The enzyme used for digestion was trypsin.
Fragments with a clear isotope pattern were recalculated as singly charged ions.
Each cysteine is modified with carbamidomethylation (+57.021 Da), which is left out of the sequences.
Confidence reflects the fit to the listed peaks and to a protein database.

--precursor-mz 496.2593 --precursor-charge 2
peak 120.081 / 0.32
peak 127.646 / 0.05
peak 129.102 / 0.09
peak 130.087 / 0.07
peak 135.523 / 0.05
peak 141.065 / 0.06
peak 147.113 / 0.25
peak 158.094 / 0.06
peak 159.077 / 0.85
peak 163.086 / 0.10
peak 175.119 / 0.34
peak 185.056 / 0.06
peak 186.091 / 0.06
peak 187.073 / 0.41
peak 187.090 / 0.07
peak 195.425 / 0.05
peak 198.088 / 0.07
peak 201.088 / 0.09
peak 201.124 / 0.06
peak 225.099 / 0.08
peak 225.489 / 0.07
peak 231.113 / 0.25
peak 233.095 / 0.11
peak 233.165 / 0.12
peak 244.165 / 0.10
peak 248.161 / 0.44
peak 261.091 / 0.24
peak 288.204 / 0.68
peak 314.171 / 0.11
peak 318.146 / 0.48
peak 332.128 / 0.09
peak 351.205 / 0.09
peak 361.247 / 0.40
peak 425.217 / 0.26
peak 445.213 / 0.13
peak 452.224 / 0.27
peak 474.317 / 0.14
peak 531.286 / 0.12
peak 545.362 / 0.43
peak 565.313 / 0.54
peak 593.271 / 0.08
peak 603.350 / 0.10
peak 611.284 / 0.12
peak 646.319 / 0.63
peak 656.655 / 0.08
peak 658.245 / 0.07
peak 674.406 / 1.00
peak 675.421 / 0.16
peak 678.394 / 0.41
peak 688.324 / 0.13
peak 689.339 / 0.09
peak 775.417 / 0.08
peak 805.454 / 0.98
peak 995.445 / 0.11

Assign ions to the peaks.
[(129.102, "y1-H2O"), (130.087, "y1-NH3"), (147.113, "y1"), (159.077, "a2"), (187.073, "b2"), (248.161, "y2"), (314.171, "internal EAI"), (332.128, "internal AME"), (361.247, "y3"), (445.213, "internal MEAI"), (545.362, "y5"), (674.406, "y6"), (805.454, "y7")]

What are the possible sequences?
DAMEAIITK (high, 99%)

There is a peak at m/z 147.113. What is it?
At m/z 147.113 the ion is y1, which denotes the last residue (K), charge 1+.

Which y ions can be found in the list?
y1, y2, y3, y5, y6 and y7.

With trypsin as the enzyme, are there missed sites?
None were missed.